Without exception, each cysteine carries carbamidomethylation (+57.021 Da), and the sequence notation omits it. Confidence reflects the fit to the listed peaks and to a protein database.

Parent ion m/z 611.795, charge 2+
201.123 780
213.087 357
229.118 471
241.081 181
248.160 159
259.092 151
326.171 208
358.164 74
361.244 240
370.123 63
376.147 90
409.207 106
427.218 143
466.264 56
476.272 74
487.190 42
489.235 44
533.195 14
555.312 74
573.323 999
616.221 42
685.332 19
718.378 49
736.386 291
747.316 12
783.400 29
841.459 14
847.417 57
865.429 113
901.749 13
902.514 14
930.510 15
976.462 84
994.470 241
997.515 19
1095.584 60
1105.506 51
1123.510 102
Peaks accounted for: 248.160 = y2 +TK, 361.244 = y3 +L, 476.272 = y4 +D, 573.323 = y5 +P, 736.386 = y6 +Y, 865.429 = y7 +E, 994.470 = y8 +E, 1123.510 = y9 +E, 229.118 = b2 +VE, 358.164 = b3 +E, 747.316 = b6 +EYP, 555.312 = y5-H2O, 718.378 = y6-H2O, 847.417 = y7-H2O, 976.462 = y8-H2O, 1105.506 = y9-H2O, 201.123 = a2, 213.087 = internal PD, 241.081 = internal EE-H2O, 259.092 = internal EE, 326.171 = internal PDL, 376.147 = internal YPD, 427.218 = internal PDLT, 489.235 = internal YPDL
Peptide candidates:
1. VEEEYPDLTK (confident)
PTMs: none
Backbone bonds with an ion: 8 of 9
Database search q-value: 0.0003
Neutral mass: 1221.575 Da
Further peaks fit a co-eluting peptide: KVGGVMSVTAFK (2+), giving 466.264 = y4, 783.400 = y7, 930.510 = b10, 1095.584 = y11

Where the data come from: In terms of species, the sample is from Salmo salar. Conditions of this sample: material: blood plasma. The protease here was trypsin. MS/MS acquired on Q Exactive.